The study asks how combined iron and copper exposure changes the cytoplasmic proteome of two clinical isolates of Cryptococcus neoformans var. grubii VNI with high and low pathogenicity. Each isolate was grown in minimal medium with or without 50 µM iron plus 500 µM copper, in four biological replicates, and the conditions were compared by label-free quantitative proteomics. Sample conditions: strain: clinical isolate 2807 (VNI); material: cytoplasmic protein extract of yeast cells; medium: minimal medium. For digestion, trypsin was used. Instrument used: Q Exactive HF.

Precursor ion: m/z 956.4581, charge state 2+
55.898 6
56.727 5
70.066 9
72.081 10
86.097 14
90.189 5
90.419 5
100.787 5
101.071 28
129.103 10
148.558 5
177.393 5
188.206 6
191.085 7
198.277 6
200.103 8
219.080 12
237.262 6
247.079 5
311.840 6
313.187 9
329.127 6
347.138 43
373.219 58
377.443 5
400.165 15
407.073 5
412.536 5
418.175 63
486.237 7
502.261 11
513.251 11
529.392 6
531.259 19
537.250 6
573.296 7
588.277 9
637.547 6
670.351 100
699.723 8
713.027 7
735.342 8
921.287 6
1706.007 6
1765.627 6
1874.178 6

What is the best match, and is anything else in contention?
#1 SMQALGFYC[Carbamidomethyl]ALPAEPTR: secure

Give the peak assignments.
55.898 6 ?
56.727 5 ?
70.066 9 immonium P
72.081 10 ?
86.097 14 immonium L/I
90.189 5 ?
90.419 5 ?
100.787 5 ?
101.071 28 immonium Q
129.103 10 ?
148.558 5 ?
177.393 5 ?
188.206 6 ?
191.085 7 a2
198.277 6 ?
200.103 8 internal-QA
219.080 12 b2
237.262 6 ?
247.079 5 ?
311.840 6 ?
313.187 9 internal-QAL
329.127 6 b3-H2O
347.138 43 b3
373.219 58 y3
377.443 5 ?
400.165 15 b4-H2O
407.073 5 ?
412.536 5 ?
418.175 63 b4
486.237 7 ?
502.261 11 y4
513.251 11 b5-H2O
529.392 6 ?
531.259 19 b5
537.250 6 ?
573.296 7 y5
588.277 9 b6
637.547 6 ?
670.351 100 y6
699.723 8 ?
713.027 7 ?
735.342 8 b7
921.287 6 ?
1706.007 6 ?
1765.627 6 ?
1874.178 6 ?